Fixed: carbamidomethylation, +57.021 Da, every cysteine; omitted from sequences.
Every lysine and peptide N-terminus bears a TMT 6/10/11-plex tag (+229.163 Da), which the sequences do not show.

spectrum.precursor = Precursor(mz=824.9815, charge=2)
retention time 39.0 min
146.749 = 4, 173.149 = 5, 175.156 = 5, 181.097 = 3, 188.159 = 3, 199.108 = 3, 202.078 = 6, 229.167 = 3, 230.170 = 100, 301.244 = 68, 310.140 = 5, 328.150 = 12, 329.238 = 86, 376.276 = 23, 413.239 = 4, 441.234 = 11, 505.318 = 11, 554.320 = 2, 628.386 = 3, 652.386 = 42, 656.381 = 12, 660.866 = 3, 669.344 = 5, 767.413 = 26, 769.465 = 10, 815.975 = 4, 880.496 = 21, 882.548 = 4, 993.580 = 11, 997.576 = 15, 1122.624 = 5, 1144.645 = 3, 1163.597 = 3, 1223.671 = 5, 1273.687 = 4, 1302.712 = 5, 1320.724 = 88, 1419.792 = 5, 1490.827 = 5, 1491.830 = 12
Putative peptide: VPTEIIDFEK
Confidence: high, 99%
Modifications: only the fixed ones
Molecular formula: C71[13C]8H127N13[15N]2O22
Monoisotopic mass: 1647.9489 Da
Explained intensity: 92%
Cleavages seen: 9 of 9
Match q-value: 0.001
Interpreted peaks:
mz,ion
376.276,y1
505.318,y2
652.386,y3
767.413,y4
880.496,y5
993.580,y6
1122.624,y7
1223.671,y8
1320.724,y9
660.866,y9 2+
329.238,b1
656.381,b4
769.465,b5
882.548,b6
997.576,b7
1144.645,b8
1273.687,b9
1302.712,y9-H2O
301.244,a1
628.386,a4
815.975,precursor-H2O 2+
181.097,internal PT-H2O
199.108,internal PT
310.140,internal PTE-H2O
328.150,internal PTE
441.234,internal PTEI
554.320,internal PTEII
669.344,internal PTEIID
230.170,whole tag

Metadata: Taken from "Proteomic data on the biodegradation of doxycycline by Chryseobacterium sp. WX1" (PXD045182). Material from Chryseobacterium sp. P567 was analysed. Digestion enzyme: trypsin. The measurements used Orbitrap Exploris 480 as the mass spectrometer and HCD for fragmentation.